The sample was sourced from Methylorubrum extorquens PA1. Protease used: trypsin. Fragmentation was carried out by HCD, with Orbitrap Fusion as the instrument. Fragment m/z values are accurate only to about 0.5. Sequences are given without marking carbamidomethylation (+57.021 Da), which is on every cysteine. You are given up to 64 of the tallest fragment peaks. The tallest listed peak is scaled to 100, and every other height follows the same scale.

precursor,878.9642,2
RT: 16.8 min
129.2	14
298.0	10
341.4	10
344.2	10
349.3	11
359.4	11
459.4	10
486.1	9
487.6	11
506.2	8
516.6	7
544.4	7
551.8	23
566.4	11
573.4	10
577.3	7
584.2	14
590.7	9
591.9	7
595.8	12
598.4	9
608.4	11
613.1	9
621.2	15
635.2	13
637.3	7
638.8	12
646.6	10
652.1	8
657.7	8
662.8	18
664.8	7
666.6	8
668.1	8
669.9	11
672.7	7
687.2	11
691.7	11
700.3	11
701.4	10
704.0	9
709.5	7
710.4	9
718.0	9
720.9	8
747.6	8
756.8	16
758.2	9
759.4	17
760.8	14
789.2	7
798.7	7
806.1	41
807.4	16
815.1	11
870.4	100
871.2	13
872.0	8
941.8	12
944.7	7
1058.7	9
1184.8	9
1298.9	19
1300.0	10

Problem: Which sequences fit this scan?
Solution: GSKADNGSVQNPDKIVK (99%)

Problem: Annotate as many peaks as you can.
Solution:
| m/z | ion |
|---|---|
| 129.2 | y1-18 |
| 341.4 | y3-18 |
| 344.2 | b4 |
| 359.4 | y3 |
| 459.4 | b5 |
| 487.6 | y4 |
| 573.4 | b6 |
| 756.8 | b15(2+) |
| 806.1 | b16(2+) |
| 807.4 | y15(2+) |
| 870.4 | p-18(2+) |
| 941.8 | y8 |
| 944.7 | b10 |
| 1058.7 | b11 |
| 1184.8 | y11 |
| 1298.9 | y12 |
| 1300.0 | y12 isotope |

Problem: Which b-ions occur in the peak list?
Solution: b4, b5, b6, b10, b11, b15 and b16.